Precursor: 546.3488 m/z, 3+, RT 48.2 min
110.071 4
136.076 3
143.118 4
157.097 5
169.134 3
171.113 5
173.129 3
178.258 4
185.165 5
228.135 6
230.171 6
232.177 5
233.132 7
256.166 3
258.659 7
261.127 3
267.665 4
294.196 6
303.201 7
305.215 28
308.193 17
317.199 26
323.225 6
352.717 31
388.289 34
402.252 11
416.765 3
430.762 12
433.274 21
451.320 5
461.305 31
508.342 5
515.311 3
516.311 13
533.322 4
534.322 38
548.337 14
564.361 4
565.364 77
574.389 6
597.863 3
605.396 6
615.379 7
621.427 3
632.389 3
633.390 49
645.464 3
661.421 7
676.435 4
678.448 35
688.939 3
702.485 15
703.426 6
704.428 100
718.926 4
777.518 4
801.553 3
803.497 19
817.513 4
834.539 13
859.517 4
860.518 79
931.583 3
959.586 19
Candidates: {"[+304.2071]-QTVAVGVIK[+304.2071]N": "very high, 99%"}
Protein match: Elongation factor 1-alpha 2 (Eef1a2, P62631); Organism: Mus musculus; Peptide ends: one end was not made by the enzyme
Labelled peaks:
int VA-CO: 143.118
int VG: 157.097
int VA: 171.113
int AVG: 228.135
int VGV: 256.166
whole tag: 305.215
b1: 433.274
b2-H2O: 516.311
b2: 534.322
y2-NH3: 548.337
y2: 565.364
a3: 605.396
b3-H2O: 615.379
b3: 633.390
int VIK[+304.2071]: 645.464
y3-NH3: 661.421
a4: 676.435
y3: 678.448
int GVIK[+304.2071]: 702.485
b4: 704.428
y4: 777.518
b5: 803.497
y5-NH3: 817.513
y5: 834.539
b6: 860.518
b7: 959.586

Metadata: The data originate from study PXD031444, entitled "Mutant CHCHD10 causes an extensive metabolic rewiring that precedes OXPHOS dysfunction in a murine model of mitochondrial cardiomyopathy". The biological source of the sample is Mus musculus. Experimental condition: material: heart. The protein sample was treated with trypsin for digestion. How were the spectra acquired? On Orbitrap Fusion Lumos, using HCD.